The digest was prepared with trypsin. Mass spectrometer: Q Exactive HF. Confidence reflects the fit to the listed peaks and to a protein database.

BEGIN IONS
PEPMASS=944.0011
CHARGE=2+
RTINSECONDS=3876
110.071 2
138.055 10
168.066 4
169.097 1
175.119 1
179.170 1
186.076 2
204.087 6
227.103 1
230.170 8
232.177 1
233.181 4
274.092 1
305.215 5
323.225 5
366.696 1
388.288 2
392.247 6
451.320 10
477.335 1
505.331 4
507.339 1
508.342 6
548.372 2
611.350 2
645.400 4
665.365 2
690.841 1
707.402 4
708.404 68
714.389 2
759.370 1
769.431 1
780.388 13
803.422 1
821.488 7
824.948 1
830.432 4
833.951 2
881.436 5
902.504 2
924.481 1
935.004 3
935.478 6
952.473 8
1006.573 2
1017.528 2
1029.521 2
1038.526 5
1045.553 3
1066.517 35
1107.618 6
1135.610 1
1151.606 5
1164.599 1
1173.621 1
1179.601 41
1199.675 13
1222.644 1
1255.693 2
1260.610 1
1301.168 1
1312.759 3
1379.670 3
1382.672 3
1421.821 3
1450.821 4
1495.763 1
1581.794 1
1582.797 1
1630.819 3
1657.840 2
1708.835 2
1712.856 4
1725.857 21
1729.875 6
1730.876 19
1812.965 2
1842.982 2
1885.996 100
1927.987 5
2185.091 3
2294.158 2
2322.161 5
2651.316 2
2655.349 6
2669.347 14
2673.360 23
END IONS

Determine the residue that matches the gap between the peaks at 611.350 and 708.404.
The gap is 97.054, which matches proline (P), residue mass 97.053.

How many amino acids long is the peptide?
Length: 11 residues.

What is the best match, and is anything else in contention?
[+304.2071]-SIC[+57.0215]DTANIPC[+57.0215]K[+304.2071] (0.99)

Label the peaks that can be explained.
451.320: y1 +K[+304.2071], 611.350: y2 +C[+57.0215], 708.404: y3 +P, 821.488: y4 +I, 1006.573: y6 +AN, 1107.618: y7 +T, 1222.644: y8 +D, 1382.672: y9 +C[+57.0215], 1495.763: y10 +I, 392.247: b1 +[+304.2071]-S, 505.331: b2 +I, 665.365: b3 +C[+57.0215], 780.388: b4 +D, 881.436: b5 +T, 952.473: b6 +A, 1066.517: b7 +N, 1179.601: b8 +I, 477.335: a2, 924.481: a6, 1038.526: a7, 1151.606: a8, 935.004: precursor-H2O^2, 305.215: tag ion

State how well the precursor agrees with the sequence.
Computed m/z 944.0016, giving -0.6 ppm error.

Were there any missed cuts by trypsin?
Zero missed sites.